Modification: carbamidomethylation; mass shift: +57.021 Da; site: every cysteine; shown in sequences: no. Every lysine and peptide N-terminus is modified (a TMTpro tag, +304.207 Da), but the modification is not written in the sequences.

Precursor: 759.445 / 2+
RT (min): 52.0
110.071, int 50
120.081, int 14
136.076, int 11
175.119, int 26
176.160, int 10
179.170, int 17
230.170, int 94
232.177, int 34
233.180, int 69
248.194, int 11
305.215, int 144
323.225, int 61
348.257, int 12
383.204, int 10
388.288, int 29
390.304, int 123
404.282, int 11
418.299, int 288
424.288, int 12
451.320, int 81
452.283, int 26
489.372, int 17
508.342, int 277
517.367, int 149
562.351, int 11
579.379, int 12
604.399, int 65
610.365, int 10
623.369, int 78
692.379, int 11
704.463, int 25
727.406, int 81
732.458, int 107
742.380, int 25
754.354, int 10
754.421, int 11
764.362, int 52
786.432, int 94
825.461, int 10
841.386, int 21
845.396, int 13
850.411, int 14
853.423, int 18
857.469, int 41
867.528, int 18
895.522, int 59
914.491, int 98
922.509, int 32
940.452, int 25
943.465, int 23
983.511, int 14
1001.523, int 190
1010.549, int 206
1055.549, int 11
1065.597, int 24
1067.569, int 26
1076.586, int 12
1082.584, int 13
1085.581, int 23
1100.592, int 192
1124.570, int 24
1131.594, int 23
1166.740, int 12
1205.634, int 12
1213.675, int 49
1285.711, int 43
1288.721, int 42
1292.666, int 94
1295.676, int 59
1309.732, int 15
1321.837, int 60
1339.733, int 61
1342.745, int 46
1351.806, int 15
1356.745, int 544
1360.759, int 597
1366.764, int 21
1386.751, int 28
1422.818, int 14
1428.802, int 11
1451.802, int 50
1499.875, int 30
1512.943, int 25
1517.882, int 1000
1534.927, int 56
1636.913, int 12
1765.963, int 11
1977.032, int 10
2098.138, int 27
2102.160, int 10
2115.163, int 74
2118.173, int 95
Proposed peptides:
1. IVSGAYDGK | high
Modifications: only the fixed ones | Theoretical neutral mass: 1516.8746 Da | Matched intensity: 52% | Cleavages seen: 8 of 8 | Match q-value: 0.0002 | Neutral mass: 1516.875 Da | Residues the ladder does not order: none
Peaks accounted for: 451.320 [y1], 508.342 [y2], 623.369 [y3], 786.432 [y4], 857.469 [y5], 914.491 [y6], 1001.523 [y7], 1100.592 [y8], 418.299 [b1], 517.367 [b2], 604.399 [b3], 732.458 [b5], 895.522 [b6], 1010.549 [b7], 1067.569 [b8], 983.511 [y7-H2O], 1082.584 [y8-H2O], 390.304 [a1], 489.372 [a2], 704.463 [a5], 867.528 [a6], 1517.882 [parent], 136.076 [imm(Y)], 305.215 [cleaved tag]

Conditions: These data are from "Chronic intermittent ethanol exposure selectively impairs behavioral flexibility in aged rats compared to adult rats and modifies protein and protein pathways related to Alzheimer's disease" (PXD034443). Source organism: Rattus norvegicus. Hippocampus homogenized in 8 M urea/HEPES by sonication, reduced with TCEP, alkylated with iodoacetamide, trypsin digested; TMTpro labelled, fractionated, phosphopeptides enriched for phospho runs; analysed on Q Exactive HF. Conditions of this sample: material: hippocampus; time: aged (70 weeks old at start); tmt mix: ethanol gavage and water gavage rats; fraction: 8. Protease for the digest: trypsin. Instrument for these spectra: Q Exactive HF.